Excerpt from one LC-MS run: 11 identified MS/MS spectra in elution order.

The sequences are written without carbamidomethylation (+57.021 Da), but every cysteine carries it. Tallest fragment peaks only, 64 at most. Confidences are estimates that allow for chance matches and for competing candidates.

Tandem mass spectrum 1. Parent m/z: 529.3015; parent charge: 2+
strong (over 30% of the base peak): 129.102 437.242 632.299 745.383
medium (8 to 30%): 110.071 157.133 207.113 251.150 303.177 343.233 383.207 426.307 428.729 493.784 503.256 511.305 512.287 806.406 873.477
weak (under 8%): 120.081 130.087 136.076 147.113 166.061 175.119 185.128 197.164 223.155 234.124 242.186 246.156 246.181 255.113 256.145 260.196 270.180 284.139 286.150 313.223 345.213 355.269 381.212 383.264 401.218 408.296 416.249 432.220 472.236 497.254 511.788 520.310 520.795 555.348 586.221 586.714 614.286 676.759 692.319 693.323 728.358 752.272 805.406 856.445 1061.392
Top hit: ALKLEAEQR
Match confidence: 0.99
Not ruled out: -
Mods: none; Chemical formula: C45H80N14O15; Calculated monoisotopic mass: 1056.5928 Da; Bonds covered: 8 of 8; Stretches of unproven order: none
Peak assignments:
| m/z | ion |
|---|---|
| 157.133 | a2 |
| 175.119 | y1 |
| 185.128 | b2 |
| 242.186 | internal LK |
| 286.150 | y2-17 |
| 303.177 | y2 |
| 313.223 | b3 |
| 355.269 | internal LKL |
| 408.296 | b4-18 |
| 426.307 | b4 |
| 428.729 | y7-17^2+ |
| 432.220 | y3 |
| 437.242 | y7^2+ |
| 493.784 | y8^2+ |
| 503.256 | y4 |
| 520.795 | precursor-17^2+ |
| 555.348 | b5 |
| 614.286 | y5-18 |
| 632.299 | y5 |
| 728.358 | y6-17 |
| 745.383 | y6 |
| 856.445 | y7-17 |
| 873.477 | y7 |

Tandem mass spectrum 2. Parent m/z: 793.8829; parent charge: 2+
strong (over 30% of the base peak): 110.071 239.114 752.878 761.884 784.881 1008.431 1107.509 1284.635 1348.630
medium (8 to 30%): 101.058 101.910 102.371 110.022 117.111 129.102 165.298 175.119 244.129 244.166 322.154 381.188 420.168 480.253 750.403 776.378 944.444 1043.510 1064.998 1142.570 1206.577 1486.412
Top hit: HTAAVVNELSNEM(ox)R
Match confidence: 0.90
Not ruled out: -
Mods: oxidation on M13; Chemical formula: C64H107N21O24S; Calculated monoisotopic mass: 1585.7519 Da; Bonds covered: 6 of 13; Stretches of unproven order: H1-T2, N7-E12
Peak assignments:
| m/z | ion |
|---|---|
| 110.071 | imm. H |
| 175.119 | y1 |
| 239.114 | b2 |
| 244.129 | internal TAA |
| 322.154 | y2 |
| 381.188 | b4 |
| 480.253 | b5 |
| 761.884 | precursor-64^2+ |
| 784.881 | precursor-18^2+ |
| 944.444 | y8-64 |
| 1008.431 | y8 |
| 1043.510 | y9-64 |
| 1107.509 | y9 |
| 1206.577 | y10 |

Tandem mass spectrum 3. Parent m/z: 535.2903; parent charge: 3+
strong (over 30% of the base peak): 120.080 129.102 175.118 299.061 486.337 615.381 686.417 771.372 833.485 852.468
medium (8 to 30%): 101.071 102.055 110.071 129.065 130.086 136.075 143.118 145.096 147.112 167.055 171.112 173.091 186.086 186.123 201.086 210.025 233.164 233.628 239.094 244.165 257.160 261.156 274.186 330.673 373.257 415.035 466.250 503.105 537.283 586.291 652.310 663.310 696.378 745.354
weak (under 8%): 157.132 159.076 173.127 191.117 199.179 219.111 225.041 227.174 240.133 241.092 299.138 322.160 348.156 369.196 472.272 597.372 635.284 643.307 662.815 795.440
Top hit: KQSGGQGQFAEIVVR
Match confidence: 0.99
Not ruled out: -
Mods: none; Chemical formula: C69H114N22O22; Calculated monoisotopic mass: 1602.8478 Da; Bonds covered: 10 of 14; Stretches of unproven order: K1-Q2, S3-Q6
Peak assignments:
| m/z | ion |
|---|---|
| 101.071 | imm. Q |
| 102.055 | imm. E |
| 120.080 | b2-18^2+ |
| 173.091 | internal AE-28 |
| 175.118 | y1 |
| 186.086 | internal GQ |
| 191.117 | internal FA-28 |
| 201.086 | internal AE |
| 219.111 | internal FA |
| 240.133 | b2-17 |
| 257.160 | b2 |
| 274.186 | y2 |
| 322.160 | b7^2+ |
| 348.156 | internal FAE |
| 373.257 | y3 |
| 472.272 | y8-18^2+ |
| 486.337 | y4 |
| 586.291 | b6 |
| 597.372 | y5-18 |
| 615.381 | y5 |
| 643.307 | b7 |
| 686.417 | y6 |
| 771.372 | b8 |
| 833.485 | y7 |

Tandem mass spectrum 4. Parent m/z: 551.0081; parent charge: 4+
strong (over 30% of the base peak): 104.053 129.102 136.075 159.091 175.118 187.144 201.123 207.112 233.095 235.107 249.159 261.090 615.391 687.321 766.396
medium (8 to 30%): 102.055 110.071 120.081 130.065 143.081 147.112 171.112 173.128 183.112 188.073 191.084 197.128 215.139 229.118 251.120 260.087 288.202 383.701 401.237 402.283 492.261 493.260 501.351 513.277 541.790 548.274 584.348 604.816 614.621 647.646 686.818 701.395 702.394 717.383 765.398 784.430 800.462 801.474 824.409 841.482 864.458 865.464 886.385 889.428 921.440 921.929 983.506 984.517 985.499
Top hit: MEVTM(ox)DRYENDWNVVKR
Match confidence: 0.90
Not ruled out: -
Mods: oxidation on M5; Chemical formula: C93H145N27O31S2; Calculated monoisotopic mass: 2200.0041 Da; Bonds covered: 7 of 16; Stretches of unproven order: M1-E2, T4-D11, V15-K16
Peak assignments:
| m/z | ion |
|---|---|
| 102.055 | imm. E |
| 104.053 | imm. M |
| 136.075 | imm. Y |
| 159.091 | imm. W |
| 175.118 | y1 |
| 233.095 | a2 |
| 261.090 | b2 |
| 401.237 | y6^2+ |
| 402.283 | y3 |
| 501.351 | y4 |
| 614.621 | y14^3+ |
| 615.391 | y5 |
| 647.646 | y15^3+ |
| 801.474 | y6 |
| 889.428 | y14-64^2+ |
| 921.440 | y14^2+ |

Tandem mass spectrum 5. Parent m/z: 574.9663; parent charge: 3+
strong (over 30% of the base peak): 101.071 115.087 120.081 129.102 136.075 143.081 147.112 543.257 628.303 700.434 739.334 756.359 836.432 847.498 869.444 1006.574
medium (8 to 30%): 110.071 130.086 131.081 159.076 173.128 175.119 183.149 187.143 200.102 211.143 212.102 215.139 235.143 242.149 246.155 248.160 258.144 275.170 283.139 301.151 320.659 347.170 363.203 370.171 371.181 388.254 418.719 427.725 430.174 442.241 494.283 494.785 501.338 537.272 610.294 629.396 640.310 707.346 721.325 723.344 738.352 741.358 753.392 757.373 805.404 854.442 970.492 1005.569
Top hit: IPSGMGPITLQGEGHTK
Match confidence: 0.99
Not ruled out: -
Mods: none; Chemical formula: C74H123N21O24S; Calculated monoisotopic mass: 1721.8771 Da; Bonds covered: 11 of 16; Stretches of unproven order: S3-G6, G12-E13, G14-H15
Peak assignments:
| m/z | ion |
|---|---|
| 101.071 | imm. Q |
| 110.071 | imm. H |
| 129.102 | y1-18 |
| 130.086 | y1-17 |
| 147.112 | y1 |
| 183.149 | a2 |
| 211.143 | b2 |
| 248.160 | y2 |
| 370.171 | y7-17^2+ |
| 430.174 | internal PSGMG |
| 442.241 | y4 |
| 537.272 | y16^3+ |
| 543.257 | b6 |
| 610.294 | y6-18 |
| 628.303 | y6 |
| 640.310 | b7 |
| 738.352 | y7-18 |
| 739.334 | y7-17 |
| 753.392 | b8 |
| 756.359 | y7 |
| 805.404 | y16^2+ |
| 836.432 | b9-18 |
| 854.442 | b9 |
| 869.444 | y8 |
| 970.492 | y9 |

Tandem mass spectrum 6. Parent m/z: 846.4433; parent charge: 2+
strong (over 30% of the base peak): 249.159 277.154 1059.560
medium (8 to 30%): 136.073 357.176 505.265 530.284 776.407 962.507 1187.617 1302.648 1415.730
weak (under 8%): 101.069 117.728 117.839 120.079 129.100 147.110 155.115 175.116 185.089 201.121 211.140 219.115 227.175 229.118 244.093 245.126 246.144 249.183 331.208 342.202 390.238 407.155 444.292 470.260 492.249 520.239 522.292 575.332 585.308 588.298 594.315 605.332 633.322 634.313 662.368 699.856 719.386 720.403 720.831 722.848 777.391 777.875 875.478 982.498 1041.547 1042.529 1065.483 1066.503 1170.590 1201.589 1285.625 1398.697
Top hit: YILDQPSVGGSMIGVR
Match confidence: 0.99
Not ruled out: -
Mods: none; Chemical formula: C74H122N20O23S; Calculated monoisotopic mass: 1690.8712 Da; Bonds covered: 13 of 15; Stretches of unproven order: Y1-I2, G14-V15
Peak assignments:
| m/z | ion |
|---|---|
| 101.069 | imm. Q |
| 136.073 | imm. Y |
| 175.116 | y1 |
| 227.175 | internal IL |
| 229.118 | internal LD |
| 244.093 | internal DQ |
| 249.159 | a2 |
| 277.154 | b2 |
| 331.208 | y3 |
| 342.202 | internal ILD |
| 357.176 | internal LDQ |
| 390.238 | b3 |
| 444.292 | y4 |
| 470.260 | internal ILDQ |
| 505.265 | b4 |
| 530.284 | y11^2+ |
| 575.332 | y5 |
| 585.308 | y12-18^2+ |
| 594.315 | y12^2+ |
| 605.332 | a5 |
| 633.322 | b5 |
| 662.368 | y6 |
| 699.856 | y14-17^2+ |
| 719.386 | y7 |
| 776.407 | y8 |
| 875.478 | y9 |
| 962.507 | y10 |
| 1041.547 | y11-18 |
| 1042.529 | y11-17 |
| 1059.560 | y11 |
| 1170.590 | y12-17 |
| 1187.617 | y12 |
| 1285.625 | y13-17 |
| 1302.648 | y13 |
| 1398.697 | y14-17 |
| 1415.730 | y14 |

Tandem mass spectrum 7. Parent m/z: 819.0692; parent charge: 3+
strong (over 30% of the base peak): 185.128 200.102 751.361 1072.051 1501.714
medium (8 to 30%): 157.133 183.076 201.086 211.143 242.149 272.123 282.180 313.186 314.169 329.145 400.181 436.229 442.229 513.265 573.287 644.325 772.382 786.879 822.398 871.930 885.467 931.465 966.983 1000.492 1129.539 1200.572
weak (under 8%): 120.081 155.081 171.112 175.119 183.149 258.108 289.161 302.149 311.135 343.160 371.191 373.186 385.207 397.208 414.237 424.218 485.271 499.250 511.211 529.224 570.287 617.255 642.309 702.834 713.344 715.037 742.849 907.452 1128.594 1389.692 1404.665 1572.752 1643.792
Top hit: LAEAGAEAVAAPGFAEDLQAHFNR
Match confidence: 0.99
Not ruled out: -
Mods: none; Chemical formula: C108H163N31O35; Calculated monoisotopic mass: 2454.1928 Da; Bonds covered: 21 of 23; Stretches of unproven order: L1-A2, G13-F14
Peak assignments:
| m/z | ion |
|---|---|
| 120.081 | imm. F |
| 155.081 | internal PG |
| 157.133 | a2 |
| 171.112 | internal AV |
| 175.119 | y1 |
| 183.076 | internal AE-18 |
| 185.128 | b2 |
| 200.102 | internal QA |
| 201.086 | internal AE |
| 242.149 | internal LQ |
| 258.108 | internal EAG |
| 272.123 | internal AEA |
| 289.161 | y2 |
| 302.149 | internal PGF |
| 313.186 | internal LQA |
| 314.169 | b3 |
| 329.145 | internal AEAG |
| 371.191 | internal AEAV |
| 373.186 | internal APGF |
| 385.207 | b4 |
| 424.218 | b5-18 |
| 436.229 | y3 |
| 442.229 | b5 |
| 485.271 | a6 |
| 513.265 | b6 |
| 573.287 | y4 |
| 617.255 | internal PGFAED |
| 642.309 | b7 |
| 644.325 | y5 |
| 702.834 | y12^2+ |
| 713.344 | b8 |
| 742.849 | y13-17^2+ |
| 751.361 | y13^2+ |
| 772.382 | y6 |
| 786.879 | y14^2+ |
| 822.398 | y15^2+ |
| 871.930 | y16^2+ |
| 885.467 | y7 |
| 907.452 | y17^2+ |
| 1000.492 | y8 |
| 1129.539 | y9 |
| 1200.572 | y10 |
| 1404.665 | y12 |
| 1501.714 | y13 |
| 1572.752 | y14 |
| 1643.792 | y15 |

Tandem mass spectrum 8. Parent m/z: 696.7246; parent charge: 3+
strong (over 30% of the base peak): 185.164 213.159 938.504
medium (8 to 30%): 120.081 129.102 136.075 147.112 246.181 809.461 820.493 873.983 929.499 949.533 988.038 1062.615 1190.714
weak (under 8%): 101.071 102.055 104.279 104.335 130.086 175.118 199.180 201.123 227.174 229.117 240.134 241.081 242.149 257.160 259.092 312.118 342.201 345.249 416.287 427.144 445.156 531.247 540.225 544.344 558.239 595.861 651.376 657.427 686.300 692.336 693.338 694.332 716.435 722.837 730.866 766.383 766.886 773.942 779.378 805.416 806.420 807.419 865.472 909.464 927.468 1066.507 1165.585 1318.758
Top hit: LVEEADLQKLEYLQAVVK
Match confidence: 0.99
Not ruled out: -
Mods: none; Chemical formula: C95H158N22O30; Calculated monoisotopic mass: 2087.1514 Da; Bonds covered: 17 of 17; Stretches of unproven order: none
Peak assignments:
| m/z | ion |
|---|---|
| 101.071 | imm. Q |
| 102.055 | imm. E |
| 129.102 | y1-18 |
| 130.086 | y1-17 |
| 136.075 | imm. Y |
| 147.112 | y1 |
| 185.164 | a2 |
| 201.123 | internal VE-28 |
| 213.159 | b2 |
| 229.117 | internal VE |
| 241.081 | internal EE-18 |
| 242.149 | internal LQ |
| 246.181 | y2 |
| 257.160 | internal QK |
| 259.092 | internal EE |
| 342.201 | b3 |
| 345.249 | y3 |
| 416.287 | y4 |
| 445.156 | internal EEAD |
| 544.344 | y5 |
| 595.861 | y10^2+ |
| 651.376 | y11-17^2+ |
| 657.427 | y6 |
| 716.435 | y12^2+ |
| 773.942 | y13^2+ |
| 809.461 | y14^2+ |
| 820.493 | y7 |
| 865.472 | y15-17^2+ |
| 873.983 | y15^2+ |
| 929.499 | y16-18^2+ |
| 938.504 | y16^2+ |
| 949.533 | y8 |
| 988.038 | y17^2+ |
| 1062.615 | y9 |
| 1190.714 | y10 |
| 1318.758 | y11 |

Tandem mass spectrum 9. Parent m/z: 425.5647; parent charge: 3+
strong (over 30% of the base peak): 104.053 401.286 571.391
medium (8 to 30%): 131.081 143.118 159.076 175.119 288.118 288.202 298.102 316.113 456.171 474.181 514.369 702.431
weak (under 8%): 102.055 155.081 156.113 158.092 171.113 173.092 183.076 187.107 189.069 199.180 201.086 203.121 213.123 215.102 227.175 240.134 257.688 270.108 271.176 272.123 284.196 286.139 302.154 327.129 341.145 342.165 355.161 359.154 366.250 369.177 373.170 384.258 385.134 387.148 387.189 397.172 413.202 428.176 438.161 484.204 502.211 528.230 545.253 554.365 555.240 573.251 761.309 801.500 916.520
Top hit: SAEADVMGLLLR
Match confidence: 0.99
Not ruled out: -
Mods: none; Chemical formula: C54H95N15O18S; Calculated monoisotopic mass: 1273.6700 Da; Bonds covered: 10 of 11; Stretches of unproven order: S1-A2
Peak assignments:
| m/z | ion |
|---|---|
| 102.055 | imm. E |
| 104.053 | imm. M |
| 131.081 | a2 |
| 143.118 | internal GL-28 |
| 158.092 | y1-17 |
| 159.076 | b2 |
| 171.113 | internal GL |
| 173.092 | internal AE-28 |
| 175.119 | y1 |
| 183.076 | internal AE-18 |
| 187.107 | internal DV-28 |
| 189.069 | internal MG |
| 199.180 | internal LL-28 |
| 201.086 | internal AE |
| 215.102 | internal DV |
| 227.175 | internal LL |
| 257.688 | y4^2+ |
| 270.108 | b3-18 |
| 271.176 | y2-17 |
| 272.123 | internal AEA |
| 284.196 | internal GLL |
| 286.139 | internal ADV |
| 288.118 | b3 |
| 288.202 | y2 |
| 298.102 | internal EAD-18 |
| 302.154 | internal MGL |
| 316.113 | internal EAD |
| 341.145 | b4-18 |
| 359.154 | b4 |
| 384.258 | y3-17 |
| 387.148 | internal AEAD |
| 401.286 | y3 |
| 456.171 | b5-18 |
| 474.181 | b5 |
| 514.369 | y4 |
| 545.253 | a6 |
| 554.365 | y5-17 |
| 555.240 | b6-18 |
| 571.391 | y5 |
| 573.251 | b6 |
| 702.431 | y6 |
| 761.309 | b8 |
| 801.500 | y7 |
| 916.520 | y8 |

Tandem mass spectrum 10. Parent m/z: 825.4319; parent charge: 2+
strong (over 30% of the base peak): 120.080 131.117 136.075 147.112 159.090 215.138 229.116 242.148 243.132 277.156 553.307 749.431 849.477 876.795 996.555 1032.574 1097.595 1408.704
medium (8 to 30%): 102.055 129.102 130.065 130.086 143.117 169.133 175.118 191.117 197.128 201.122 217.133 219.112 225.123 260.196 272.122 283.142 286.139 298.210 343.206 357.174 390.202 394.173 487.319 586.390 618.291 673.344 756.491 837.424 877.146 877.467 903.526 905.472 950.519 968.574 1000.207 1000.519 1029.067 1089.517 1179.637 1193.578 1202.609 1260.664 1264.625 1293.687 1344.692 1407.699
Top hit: LQDNFEM(ox)GLVNLLK
Match confidence: 0.99
Not ruled out: -
Mods: oxidation on M7; Chemical formula: C73H120N18O23S; Calculated monoisotopic mass: 1648.8494 Da; Bonds covered: 10 of 13; Stretches of unproven order: L1-Q2, G8-L9, N11-L12
Peak assignments:
| m/z | ion |
|---|---|
| 102.055 | imm. E |
| 120.080 | imm. F |
| 129.102 | y1-18 |
| 130.086 | y1-17 |
| 147.112 | y1 |
| 225.123 | b2-17 |
| 242.148 | b2 |
| 260.196 | y2 |
| 357.174 | b3 |
| 487.319 | y4 |
| 586.390 | y5 |
| 618.291 | b5 |
| 756.491 | y7 |
| 903.526 | y8 |
| 968.574 | y9-64 |
| 1032.574 | y9 |
| 1179.637 | y10 |
| 1293.687 | y11 |
| 1408.704 | y12 |

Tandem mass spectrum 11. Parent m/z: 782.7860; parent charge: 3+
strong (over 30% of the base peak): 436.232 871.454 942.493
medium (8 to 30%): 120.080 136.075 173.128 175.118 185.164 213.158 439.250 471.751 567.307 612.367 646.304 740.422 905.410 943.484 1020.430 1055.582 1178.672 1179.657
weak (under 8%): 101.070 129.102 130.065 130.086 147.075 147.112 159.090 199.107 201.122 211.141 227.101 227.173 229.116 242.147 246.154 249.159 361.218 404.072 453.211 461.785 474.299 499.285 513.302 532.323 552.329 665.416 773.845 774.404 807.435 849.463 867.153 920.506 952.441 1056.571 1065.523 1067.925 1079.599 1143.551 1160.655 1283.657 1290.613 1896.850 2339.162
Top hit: VLSAGAIQPLLDLLAPGNEISVR
Match confidence: 0.99
Not ruled out: -
Mods: none; Chemical formula: C105H180N28O32; Calculated monoisotopic mass: 2345.3318 Da; Bonds covered: 12 of 22; Stretches of unproven order: V1-L2, S3-A6, P9-D12, G17-E19, S21-V22
Peak assignments:
| m/z | ion |
|---|---|
| 101.070 | imm. Q |
| 173.128 | internal LS-28 |
| 175.118 | y1 |
| 185.164 | a2 |
| 201.122 | internal LS |
| 211.141 | internal PL |
| 213.158 | b2 |
| 227.173 | internal LL |
| 229.116 | internal LD |
| 242.147 | internal IQ |
| 361.218 | y3 |
| 436.232 | y8^2+ |
| 439.250 | internal PLLD |
| 471.751 | y9^2+ |
| 474.299 | y4 |
| 499.285 | b6 |
| 612.367 | b7 |
| 665.416 | internal PLLDLL |
| 740.422 | b8 |
| 774.404 | y7 |
| 871.454 | y8 |
| 942.493 | y9 |
| 1055.582 | y10 |
| 1160.655 | b12-18 |
| 1178.672 | b12 |

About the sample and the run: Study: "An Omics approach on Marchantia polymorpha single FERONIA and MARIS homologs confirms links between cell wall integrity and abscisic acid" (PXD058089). Sample from Marchantia polymorpha. Recorded for this sample: run type: fraction series; material: thallus with rhizoids; pooled conditions: Tak-1, Tak-2, Mpfer-1, Mpmri-1; extract: strong cation exchange fractionation; fraction: SCX fraction 8. Cleavage enzyme: trypsin. Recorded with HCD fragmentation (instrument: Q Exactive Plus).